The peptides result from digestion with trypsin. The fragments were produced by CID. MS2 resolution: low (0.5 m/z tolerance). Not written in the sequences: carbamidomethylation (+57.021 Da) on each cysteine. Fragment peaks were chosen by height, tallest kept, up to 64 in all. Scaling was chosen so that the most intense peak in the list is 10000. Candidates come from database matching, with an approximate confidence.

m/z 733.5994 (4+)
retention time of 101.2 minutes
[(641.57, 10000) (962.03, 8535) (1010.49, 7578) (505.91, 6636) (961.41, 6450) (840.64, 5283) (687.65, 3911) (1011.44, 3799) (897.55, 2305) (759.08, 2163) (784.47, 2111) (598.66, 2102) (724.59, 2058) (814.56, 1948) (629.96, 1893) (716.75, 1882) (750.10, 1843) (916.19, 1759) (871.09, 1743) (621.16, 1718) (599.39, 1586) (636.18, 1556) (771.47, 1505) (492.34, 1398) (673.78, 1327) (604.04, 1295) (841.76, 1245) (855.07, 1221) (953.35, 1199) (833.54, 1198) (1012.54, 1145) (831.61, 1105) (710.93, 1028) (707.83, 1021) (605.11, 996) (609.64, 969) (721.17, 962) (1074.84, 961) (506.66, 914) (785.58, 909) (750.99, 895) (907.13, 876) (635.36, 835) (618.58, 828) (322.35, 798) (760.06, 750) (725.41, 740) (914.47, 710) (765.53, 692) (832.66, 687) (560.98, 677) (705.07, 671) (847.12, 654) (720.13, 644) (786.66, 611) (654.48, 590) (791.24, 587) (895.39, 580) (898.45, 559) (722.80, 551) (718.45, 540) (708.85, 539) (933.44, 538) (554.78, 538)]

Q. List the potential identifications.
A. NVEIMHIHTEGPGTYNQPEYEGIFR
Reliability: almost certain, 99%

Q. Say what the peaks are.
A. 322.35: y2 | 492.34: y4 | 505.91: y8(2+) | 641.57: b17(3+) | 750.10: b14-18(2+) or y12-18(2+) | 759.08: y12(2+) or b14(2+) | 784.47: y6 | 785.58: y6 iso1 | 831.61: b15-18(2+) | 840.64: b15(2+) | 871.09: b23(3+) | 895.39: y7-18 | 897.55: b16(2+) | 907.13: y23(3+) | 961.41: b17(2+) | 1010.49: y8 | 1011.44: y8 iso1 | 1074.84: b19(2+)

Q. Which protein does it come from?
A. 4-hydroxybutyrate coenzyme A transferase (CGI_10021542, K1RBG5), residues 84 to 108.